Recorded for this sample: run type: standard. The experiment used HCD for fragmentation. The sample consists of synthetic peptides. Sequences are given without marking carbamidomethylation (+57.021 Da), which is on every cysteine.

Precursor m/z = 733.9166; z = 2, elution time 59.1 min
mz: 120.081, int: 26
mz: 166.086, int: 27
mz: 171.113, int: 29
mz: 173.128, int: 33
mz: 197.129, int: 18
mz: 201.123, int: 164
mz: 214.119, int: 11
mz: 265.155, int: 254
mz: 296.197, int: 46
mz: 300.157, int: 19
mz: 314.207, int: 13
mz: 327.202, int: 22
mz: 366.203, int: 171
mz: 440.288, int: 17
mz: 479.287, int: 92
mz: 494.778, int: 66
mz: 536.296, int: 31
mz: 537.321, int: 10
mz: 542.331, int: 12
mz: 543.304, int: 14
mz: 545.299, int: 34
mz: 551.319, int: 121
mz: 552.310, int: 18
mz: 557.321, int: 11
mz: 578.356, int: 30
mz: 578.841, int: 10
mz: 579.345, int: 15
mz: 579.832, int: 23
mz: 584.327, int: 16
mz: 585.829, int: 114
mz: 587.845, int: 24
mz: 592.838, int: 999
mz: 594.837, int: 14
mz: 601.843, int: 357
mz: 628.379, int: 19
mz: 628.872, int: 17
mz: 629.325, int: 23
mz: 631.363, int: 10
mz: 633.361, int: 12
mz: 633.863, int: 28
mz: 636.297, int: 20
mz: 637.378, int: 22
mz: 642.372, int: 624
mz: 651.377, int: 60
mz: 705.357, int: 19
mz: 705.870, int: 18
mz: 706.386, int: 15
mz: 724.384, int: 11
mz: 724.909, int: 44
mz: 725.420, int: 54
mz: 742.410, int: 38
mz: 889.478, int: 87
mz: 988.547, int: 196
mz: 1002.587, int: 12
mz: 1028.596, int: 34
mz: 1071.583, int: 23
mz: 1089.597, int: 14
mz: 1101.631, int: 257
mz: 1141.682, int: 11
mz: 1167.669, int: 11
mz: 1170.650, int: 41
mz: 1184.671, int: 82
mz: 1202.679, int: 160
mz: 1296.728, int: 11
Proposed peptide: VAESNKLFVITVF
Reliability: 99%
Competing matches: n/a
Chemical formula: C70H111N15O19 | Precursor mass error: +0.4 ppm | Backbone bonds with an ion: 9 of 12 | Precursor neutral mass: 1465.819 Da | Order not shown by the fragments: V1-A2, S4-K6
Interpreted peaks:
166.086 y(1)
265.155 y(2)
366.203 y(3)
479.287 y(4)
578.356 y(5)
725.420 y(6)
1167.669 y(10)
1296.728 y(11)
171.113 b(2)
300.157 b(3)
629.325 b(6)
742.410 b(7)
889.478 b(8)
988.547 b(9)
494.778 b(9)²⁺
1101.631 b(10)
551.319 b(10)²⁺
1202.679 b(11)
601.843 b(11)²⁺
651.377 b(12)²⁺
1184.671 b(11)-H2O
592.838 b(11)-H2O²⁺
642.372 b(12)-H2O²⁺
724.909 parent-H2O²⁺
173.128 int TV-CO
201.123 int TV
296.197 int VIT-H2O
314.207 int VIT
120.081 immonium F